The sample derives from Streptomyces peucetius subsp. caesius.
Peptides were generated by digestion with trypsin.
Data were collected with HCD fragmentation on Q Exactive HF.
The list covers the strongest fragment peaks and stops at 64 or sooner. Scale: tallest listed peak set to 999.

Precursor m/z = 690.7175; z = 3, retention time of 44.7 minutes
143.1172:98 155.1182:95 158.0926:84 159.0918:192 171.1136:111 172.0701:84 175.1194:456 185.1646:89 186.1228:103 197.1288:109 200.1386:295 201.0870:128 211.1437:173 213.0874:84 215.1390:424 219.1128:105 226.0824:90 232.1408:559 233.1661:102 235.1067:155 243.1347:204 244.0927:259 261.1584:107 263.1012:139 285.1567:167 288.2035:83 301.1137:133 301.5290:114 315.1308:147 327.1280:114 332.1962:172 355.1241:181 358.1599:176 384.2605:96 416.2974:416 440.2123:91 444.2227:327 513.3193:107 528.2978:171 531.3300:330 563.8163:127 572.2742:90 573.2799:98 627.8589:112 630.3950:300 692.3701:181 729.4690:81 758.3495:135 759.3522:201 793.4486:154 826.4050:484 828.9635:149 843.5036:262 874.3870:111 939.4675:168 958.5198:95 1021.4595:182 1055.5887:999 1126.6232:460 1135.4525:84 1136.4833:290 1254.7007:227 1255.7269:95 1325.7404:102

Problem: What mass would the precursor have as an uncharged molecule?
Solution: 2069.131 Da, which is the difference m/z − 1.00728 multiplied by 3.

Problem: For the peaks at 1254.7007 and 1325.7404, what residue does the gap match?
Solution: The residue mass of alanine (A) is 71.0371, which matches the gap of 71.0397.

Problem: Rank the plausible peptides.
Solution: LGNEAFLAKAPDNVVDKIR, 99%

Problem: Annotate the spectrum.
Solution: 175.1194 (y1 +R); 288.2035 (y2 +I); 416.2974 (y3 +K); 531.3300 (y4 +D); 630.3950 (y5 +V); 729.4690 (y6 +V); 843.5036 (y7 +N); 958.5198 (y8 +D); 1055.5887 (y9 +P); 528.2978 (y9++); 1126.6232 (y10 +A); 563.8163 (y10++); 1254.7007 (y11 +K); 627.8589 (y11++); 1325.7404 (y12 +A); 793.4486 (y14++ +FL); 828.9635 (y15++ +A); 171.1136 (b2 +LG); 285.1567 (b3 +N); 158.0926 (y1-NH3); 200.1386 (y3-NH3++); 513.3193 (y4-H2O); 143.1172 (a2); 172.0701 (internal-GN); 201.0870 (internal-EA); 213.0874 (internal-PD); 219.1128 (internal-AF); 226.0824 (internal-NE-H2O); 233.1661 (internal-FL-CO); 244.0927 (internal-NE); 261.1584 (internal-FL); 301.1137 (internal-GNE); 315.1308 (internal-NEA); 327.1280 (internal-PDN); 332.1962 (internal-AFL); 384.2605 (internal-LAKA)

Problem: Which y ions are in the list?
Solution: y1, y2, y3, y4, y5, y6, y7, y8, y9, y10, y11, y12, y14 and y15.